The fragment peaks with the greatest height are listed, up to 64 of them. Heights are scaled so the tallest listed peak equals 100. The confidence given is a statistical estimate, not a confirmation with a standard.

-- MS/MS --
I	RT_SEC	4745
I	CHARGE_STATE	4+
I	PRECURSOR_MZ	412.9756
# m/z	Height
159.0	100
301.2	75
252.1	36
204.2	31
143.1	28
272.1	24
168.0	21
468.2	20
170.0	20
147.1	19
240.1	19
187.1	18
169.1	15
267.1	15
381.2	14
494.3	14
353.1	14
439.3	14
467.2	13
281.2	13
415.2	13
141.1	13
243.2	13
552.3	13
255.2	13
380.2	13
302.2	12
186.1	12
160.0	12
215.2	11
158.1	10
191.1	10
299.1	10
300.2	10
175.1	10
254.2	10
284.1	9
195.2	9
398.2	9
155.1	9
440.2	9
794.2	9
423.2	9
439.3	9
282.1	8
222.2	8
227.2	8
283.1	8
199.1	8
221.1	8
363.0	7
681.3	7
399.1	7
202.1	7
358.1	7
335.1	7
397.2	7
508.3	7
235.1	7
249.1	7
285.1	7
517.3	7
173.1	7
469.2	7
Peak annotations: y1 +K (147.1), y2 +G (204.2), y3 +P (301.2), y4 +N (415.2), y5 +H (552.3), y6 +E (681.3), b2 +QG (186.1), b3 +I (299.1), y2-NH3 (187.1), y4-H2O (397.2), y9-H2O^2 (517.3), b3-H2O (281.2), b4-H2O (467.2), b4-NH3 (468.2), a2 (158.1), y4-NH3 or y7^2 (398.2), immonium W (159.0), b4-NH3 M+1 (469.2)
ID: QGIWIEKLEHNPGK
Certainty: 99%
Modifications: none | Theoretical neutral mass: 1647.8733 Da | Precursor error: +0.0 ppm | Matched intensity: 41% | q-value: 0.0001 | Order not fixed by the main ion series: Q1-G2, W4-L8

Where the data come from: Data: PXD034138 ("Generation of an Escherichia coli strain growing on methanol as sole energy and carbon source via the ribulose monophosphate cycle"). Sample organism: Escherichia coli. Sample details: material: cells. Proteolysis: trypsin. The instrument used was Orbitrap Fusion Lumos. MS2 resolution: low (0.5 m/z tolerance).